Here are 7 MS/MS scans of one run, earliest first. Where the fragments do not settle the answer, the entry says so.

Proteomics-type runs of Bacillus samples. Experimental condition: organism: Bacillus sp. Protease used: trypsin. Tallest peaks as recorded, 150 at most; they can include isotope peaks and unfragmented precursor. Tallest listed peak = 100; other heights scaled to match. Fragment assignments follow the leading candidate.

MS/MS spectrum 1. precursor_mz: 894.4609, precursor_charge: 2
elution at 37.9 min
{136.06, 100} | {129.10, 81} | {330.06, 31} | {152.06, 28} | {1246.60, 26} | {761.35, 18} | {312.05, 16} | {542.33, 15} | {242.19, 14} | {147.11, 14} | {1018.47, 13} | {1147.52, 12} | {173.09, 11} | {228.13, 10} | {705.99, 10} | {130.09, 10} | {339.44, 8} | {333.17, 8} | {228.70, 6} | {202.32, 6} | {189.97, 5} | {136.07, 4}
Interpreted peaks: [(147.11, "y1 +K"), (333.17, "y3 +AD"), (761.35, "y7"), (1018.47, "y10 +ASV"), (1147.52, "y11 +E"), (1246.60, "y12 +V"), (173.09, "b2 +TA"), (542.33, "b5 +IKQ"), (129.10, "y1-H2O"), (130.09, "y1-NH3")]
Likeliest peptide: TAIKQVEASVANNEADK
Estimated probability: 0.90
Intensity explained: 46% | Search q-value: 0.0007

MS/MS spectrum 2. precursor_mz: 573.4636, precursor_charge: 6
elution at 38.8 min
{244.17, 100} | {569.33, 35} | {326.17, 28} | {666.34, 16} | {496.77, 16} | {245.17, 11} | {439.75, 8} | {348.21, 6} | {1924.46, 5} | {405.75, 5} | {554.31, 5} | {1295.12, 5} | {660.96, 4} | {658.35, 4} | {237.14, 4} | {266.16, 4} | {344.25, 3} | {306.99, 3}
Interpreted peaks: [(244.17, "y2 +PK"), (569.33, "y5 +PLD"), (266.16, "b2 +KH"), (439.75, "b8 2+"), (496.77, "b9 2+ +N"), (666.34, "b13 2+"), (237.14, "int(HV)"), (326.17, "int(PLD)"), (348.21, "int(PIH)"), (245.17, "y2 iso1")]
Likeliest peptide: KHSKPTQANPQGGISNQEAPIHVSNVM(+15.99)PLDPK
Estimated probability: 0.60

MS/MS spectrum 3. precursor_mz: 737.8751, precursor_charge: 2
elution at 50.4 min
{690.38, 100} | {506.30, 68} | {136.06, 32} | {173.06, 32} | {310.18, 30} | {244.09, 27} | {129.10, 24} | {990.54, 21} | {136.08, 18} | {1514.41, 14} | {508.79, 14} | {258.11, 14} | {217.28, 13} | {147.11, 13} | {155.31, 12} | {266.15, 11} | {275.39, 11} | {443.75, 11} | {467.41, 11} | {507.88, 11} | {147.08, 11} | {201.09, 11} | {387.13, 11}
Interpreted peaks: [(147.11, "y1 +K"), (310.18, "y2 +Y"), (506.30, "y4 +PV"), (690.38, "y6 +PS"), (173.06, "b2 +DG"), (244.09, "b3 +A"), (129.10, "y1-H2O"), (201.09, "int(AE)"), (258.11, "int(GAE)"), (136.08, "imm(Y)")]
Likeliest peptide: DGAELALDPSPVYK
Estimated probability: 0.90
Intensity explained: 65% | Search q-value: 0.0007

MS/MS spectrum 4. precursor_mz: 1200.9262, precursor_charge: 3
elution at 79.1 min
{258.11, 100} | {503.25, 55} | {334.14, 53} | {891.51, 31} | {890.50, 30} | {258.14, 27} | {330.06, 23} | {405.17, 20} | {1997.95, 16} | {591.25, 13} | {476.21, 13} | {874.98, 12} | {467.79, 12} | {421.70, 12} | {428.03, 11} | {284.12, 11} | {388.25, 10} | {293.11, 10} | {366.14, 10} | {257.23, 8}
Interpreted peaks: [(388.25, "y3 +IQK"), (890.50, "y7"), (258.11, "b3 +DAA"), (405.17, "b4 +F"), (476.21, "b5 +A"), (591.25, "b6 +D"), (258.14, "y2-NH3"), (1997.95, "b19-NH3"), (293.11, "int(YE)"), (334.14, "int(FAD)"), (503.25, "int(PLYE)"), (891.51, "y7 iso1")]
Likeliest peptide: DAAFADIFTAVQQHAVEAERYDYVPLYEIQK
Estimated probability: 0.60

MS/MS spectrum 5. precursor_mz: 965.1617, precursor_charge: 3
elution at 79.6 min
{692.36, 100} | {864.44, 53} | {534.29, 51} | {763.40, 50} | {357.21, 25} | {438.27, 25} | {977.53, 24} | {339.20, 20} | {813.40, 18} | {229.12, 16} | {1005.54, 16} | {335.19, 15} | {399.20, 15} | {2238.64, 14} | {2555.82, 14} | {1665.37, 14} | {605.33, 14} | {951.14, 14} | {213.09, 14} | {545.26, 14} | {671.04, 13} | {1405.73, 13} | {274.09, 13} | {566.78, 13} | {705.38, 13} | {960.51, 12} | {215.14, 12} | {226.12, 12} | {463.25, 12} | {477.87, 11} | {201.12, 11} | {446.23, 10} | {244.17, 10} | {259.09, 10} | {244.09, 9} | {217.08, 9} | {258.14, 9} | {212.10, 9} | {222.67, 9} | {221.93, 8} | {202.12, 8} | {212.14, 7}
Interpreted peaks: [(335.19, "y3 +TSK"), (463.25, "y4 +Q"), (534.29, "y5 +A"), (605.33, "y6 +A"), (692.36, "y7 +S"), (763.40, "y8 +A"), (864.44, "y9 +T"), (977.53, "y10 +L"), (357.21, "b4"), (446.23, "y4-NH3"), (960.51, "y10-NH3"), (339.20, "b4-H2O"), (438.27, "b5-H2O"), (201.12, "int(VE-CO)"), (215.14, "int(LT)"), (217.08, "int(SE)"), (229.12, "int(VE)"), (244.09, "int(EN)"), (259.09, "int(EE)")]
Likeliest peptide: SVIGVIQTSVENVASSSEELTASAAQTSK
Estimated probability: 0.90
Intensity explained: 63% | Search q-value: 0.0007

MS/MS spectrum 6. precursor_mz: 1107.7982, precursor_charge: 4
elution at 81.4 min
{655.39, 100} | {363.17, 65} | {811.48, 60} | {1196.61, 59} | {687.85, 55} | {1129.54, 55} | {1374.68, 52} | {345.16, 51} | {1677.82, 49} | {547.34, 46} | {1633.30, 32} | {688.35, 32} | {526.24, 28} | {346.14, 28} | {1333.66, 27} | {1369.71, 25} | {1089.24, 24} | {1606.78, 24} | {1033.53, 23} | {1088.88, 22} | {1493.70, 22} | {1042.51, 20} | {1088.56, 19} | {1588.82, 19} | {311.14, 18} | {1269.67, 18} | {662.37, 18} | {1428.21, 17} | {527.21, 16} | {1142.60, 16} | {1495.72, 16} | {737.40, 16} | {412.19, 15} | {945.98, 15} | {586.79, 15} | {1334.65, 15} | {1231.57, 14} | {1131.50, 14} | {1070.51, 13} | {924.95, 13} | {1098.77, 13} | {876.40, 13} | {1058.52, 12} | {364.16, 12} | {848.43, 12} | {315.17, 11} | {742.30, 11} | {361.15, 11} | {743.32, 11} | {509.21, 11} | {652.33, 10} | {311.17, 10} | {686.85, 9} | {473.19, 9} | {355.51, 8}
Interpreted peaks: [(547.34, "y5"), (662.37, "y6 +D"), (1033.53, "y9 +EEI"), (1196.61, "y10 +Y"), (1333.66, "y11 +H"), (1493.70, "y12 +C(+57.02)"), (1606.78, "y13 +L"), (1677.82, "y14 +A"), (1369.71, "y24 2+"), (1088.56, "y29 3+"), (363.17, "b3 +NTF"), (526.24, "b4 +Y"), (742.30, "b6 +DT"), (345.16, "b3-H2O"), (346.14, "b3-NH3"), (509.21, "b4-NH3"), (315.17, "int(LNS)"), (412.19, "int(TFY)"), (527.21, "int(TFYD)"), (1334.65, "y11 iso1")]
Likeliest peptide: NTFYDTFYIPAYGHHNVLNSLAVIALC(+57.02)HYEEIDSSIIK
Estimated probability: 0.90
Intensity explained: 42% | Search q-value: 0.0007

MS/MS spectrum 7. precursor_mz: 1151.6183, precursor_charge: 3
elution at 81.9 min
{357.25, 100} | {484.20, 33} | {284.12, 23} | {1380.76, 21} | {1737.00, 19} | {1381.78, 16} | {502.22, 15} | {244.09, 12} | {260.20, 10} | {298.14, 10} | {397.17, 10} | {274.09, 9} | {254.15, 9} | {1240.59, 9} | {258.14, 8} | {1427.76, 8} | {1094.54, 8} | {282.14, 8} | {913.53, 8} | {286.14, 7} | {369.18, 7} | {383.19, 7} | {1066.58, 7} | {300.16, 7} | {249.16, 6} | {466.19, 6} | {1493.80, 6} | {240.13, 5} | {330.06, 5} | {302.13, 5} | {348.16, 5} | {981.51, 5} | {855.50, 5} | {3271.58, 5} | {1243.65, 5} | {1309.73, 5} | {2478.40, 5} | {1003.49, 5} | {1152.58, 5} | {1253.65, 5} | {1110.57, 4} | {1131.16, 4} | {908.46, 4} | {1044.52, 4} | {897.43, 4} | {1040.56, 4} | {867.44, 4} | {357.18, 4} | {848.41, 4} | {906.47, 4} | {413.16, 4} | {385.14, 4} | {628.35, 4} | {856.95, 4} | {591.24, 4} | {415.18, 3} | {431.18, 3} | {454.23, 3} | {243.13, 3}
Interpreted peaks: [(260.20, "y2 +LK"), (357.25, "y3 +P"), (913.53, "y9"), (1737.00, "y17"), (300.16, "b3 +EAV"), (415.18, "b4 +D"), (502.22, "b5 +S"), (282.14, "b3-H2O"), (397.17, "b4-H2O"), (484.20, "b5-H2O"), (240.13, "int(SVA-H2O)"), (243.13, "int(EI)"), (244.09, "int(EN)"), (258.14, "int(SVA)"), (284.12, "int(VDS-H2O)"), (286.14, "int(AVD)"), (302.13, "int(VDS)"), (348.16, "int(FAE)"), (357.18, "int(NEI)")]
Likeliest peptide: EAVDSVFAENEIEAVIHFAGLKAVGESVAIPLK
Estimated probability: 0.60